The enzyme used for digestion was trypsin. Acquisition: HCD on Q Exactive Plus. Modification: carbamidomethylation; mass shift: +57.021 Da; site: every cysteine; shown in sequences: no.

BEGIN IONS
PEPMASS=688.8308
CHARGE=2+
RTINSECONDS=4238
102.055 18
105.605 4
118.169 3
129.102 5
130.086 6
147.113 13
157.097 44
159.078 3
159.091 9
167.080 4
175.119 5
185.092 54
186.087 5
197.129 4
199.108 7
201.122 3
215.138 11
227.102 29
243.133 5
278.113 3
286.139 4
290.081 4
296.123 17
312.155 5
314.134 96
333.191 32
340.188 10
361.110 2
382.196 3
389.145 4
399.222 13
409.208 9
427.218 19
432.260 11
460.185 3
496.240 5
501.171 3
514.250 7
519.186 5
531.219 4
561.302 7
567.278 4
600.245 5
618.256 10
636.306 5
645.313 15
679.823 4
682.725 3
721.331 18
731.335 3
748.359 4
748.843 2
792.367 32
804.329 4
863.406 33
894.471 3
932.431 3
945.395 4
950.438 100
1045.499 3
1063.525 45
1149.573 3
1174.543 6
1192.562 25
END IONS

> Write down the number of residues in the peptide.
12 amino acid residues.

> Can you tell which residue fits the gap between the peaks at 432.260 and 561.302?
The match is glutamate (E): gap 129.042, residue mass 129.043.

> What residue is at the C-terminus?
It is lysine (K).

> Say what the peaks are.
147.113 y1
333.191 y2
432.260 y3
561.302 y4
721.331 y5
792.367 y6
863.406 y7
950.438 y8
1063.525 y9
1192.562 y10
645.313 y11^2
185.092 b2
314.134 b3
427.218 b4
514.250 b5
945.395 b9
129.102 y1-18
130.086 y1-17
932.431 y8-18
636.306 y11-18^2
167.080 b2-18
296.123 b3-18
409.208 b4-18
496.240 b5-18
567.278 b6-18
157.097 a2
286.139 a3
399.222 a4
679.823 precursor-18^2
159.078 SA internal
199.108 PE-28 internal
201.122 LS internal
215.138 EL-28 internal
227.102 PE internal
243.133 EL internal
290.081 CE internal
340.188 PEL internal
389.145 CEV internal
460.185 ACEV internal
102.055 Imm-E
159.091 Imm-W

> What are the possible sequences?
SPELSAACEVWK
Chance of being right: 0.99
Other contenders: none found

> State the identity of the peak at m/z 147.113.
The identity of the m/z 147.113 peak is y1: the last residue (K), charge 1+.

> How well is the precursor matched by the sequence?
The calculated value is m/z 688.8294, and the resulting error is +2.1 ppm.